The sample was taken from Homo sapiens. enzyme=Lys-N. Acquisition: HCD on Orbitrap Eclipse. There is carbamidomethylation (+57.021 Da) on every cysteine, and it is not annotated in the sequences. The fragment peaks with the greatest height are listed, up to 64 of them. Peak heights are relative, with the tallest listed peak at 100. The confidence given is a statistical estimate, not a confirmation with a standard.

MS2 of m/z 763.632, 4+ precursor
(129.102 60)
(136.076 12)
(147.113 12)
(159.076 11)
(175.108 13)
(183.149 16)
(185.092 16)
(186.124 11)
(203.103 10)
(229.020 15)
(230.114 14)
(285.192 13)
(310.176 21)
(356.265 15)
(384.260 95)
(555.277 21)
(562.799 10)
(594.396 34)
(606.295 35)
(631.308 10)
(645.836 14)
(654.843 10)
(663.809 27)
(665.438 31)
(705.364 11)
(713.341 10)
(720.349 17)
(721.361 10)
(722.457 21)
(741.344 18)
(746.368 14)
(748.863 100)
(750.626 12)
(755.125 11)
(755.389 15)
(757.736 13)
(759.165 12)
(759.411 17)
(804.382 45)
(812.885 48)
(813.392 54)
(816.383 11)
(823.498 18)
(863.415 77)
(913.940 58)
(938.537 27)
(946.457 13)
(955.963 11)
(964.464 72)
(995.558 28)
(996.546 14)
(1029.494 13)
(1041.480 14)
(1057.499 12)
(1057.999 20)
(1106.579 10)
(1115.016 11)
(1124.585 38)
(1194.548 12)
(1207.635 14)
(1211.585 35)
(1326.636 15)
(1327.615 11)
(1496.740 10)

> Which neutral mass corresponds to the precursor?
Taking the proton mass 1.00728 off the m/z and then multiplying by 4 gives 3050.499 Da.

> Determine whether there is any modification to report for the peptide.
No, none to report.

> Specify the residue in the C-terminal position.
K, lysine.

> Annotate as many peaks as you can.
147.113: y1 +K | 310.176: y2 +Y | 1041.480: y8 | 1211.585: y10 +GL | 606.295: y10++ | 663.809: y11++ +D | 720.349: y12++ +L | 1496.740: y13 +G | 748.863: y13++ | 812.885: y14++ +Q | 863.415: y15++ +T | 913.940: y16++ +T | 964.464: y17++ +T | 1057.499: y19++ +GE | 1115.016: y20++ +D | 186.124: b2 +KG | 285.192: b3 +V | 384.260: b4 +V | 594.396: b6 +PL | 665.438: b7 +A | 722.457: b8 +G | 823.498: b9 +T | 938.537: b10 +D | 995.558: b11 +G | 1124.585: b12 +E | 562.799: b12++ | 129.102: y1-H2O | 1194.548: y10-NH3 | 804.382: y14-NH3++ | 955.963: y17-NH3++ | 1106.579: b12-H2O | 1207.635: b13-H2O | 654.843: b14-H2O++ | 705.364: b15-H2O++ | 356.265: a4 | 159.076: internal GT | 175.108: internal TT-CO | 185.092: internal TT-H2O | 203.103: internal TT | 230.114: internal TQ | 555.277: internal PLAGTD | 136.076: imm(Y) | 813.392: y14++ iso1 | 1057.999: y19++ iso1

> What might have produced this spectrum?
* KGVVPLAGTDGETTTQGLDGLSERCAQYK, 0.99

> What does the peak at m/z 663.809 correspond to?
Ion y11++ is the peak at m/z 663.809: the last 11 residues (DGLSERCAQYK), charge 2+.

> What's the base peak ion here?
The m/z 748.863 peak is y13++, meaning the last 13 residues (GLDGLSERCAQYK), charge 2+.